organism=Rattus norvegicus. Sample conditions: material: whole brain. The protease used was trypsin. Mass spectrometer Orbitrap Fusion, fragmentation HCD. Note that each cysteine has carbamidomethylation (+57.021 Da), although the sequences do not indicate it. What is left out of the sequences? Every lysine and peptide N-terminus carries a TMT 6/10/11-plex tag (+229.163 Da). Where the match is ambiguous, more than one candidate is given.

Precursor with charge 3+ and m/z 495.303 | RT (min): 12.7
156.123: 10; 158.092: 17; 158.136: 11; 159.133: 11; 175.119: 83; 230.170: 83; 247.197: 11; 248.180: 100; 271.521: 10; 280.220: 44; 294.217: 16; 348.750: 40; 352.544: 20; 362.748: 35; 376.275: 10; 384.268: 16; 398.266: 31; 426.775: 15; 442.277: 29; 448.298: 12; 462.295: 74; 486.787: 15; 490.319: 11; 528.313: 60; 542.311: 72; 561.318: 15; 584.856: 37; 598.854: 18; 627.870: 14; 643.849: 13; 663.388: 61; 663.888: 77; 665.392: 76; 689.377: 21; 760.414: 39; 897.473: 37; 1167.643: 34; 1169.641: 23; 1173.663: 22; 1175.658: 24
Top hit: KHAQCLLR, probability 0.99
Modified residues: only the fixed ones
Bonds covered: 7 of 7
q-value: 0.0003
Protein's organism: Rattus norvegicus
Measured neutral mass: 1482.887 Da
Interpreted peaks: y1 (175.12) | y4 (561.32) | y5 (689.38) | y6 (760.41) | y7 (897.47) | b1++ (294.22) | b2++ (362.75) | b3++ (398.27) | b4++ (462.30) | b5++ (542.31) | b6++ (598.85) | y1-NH3 (158.09) | cleaved tag (230.17)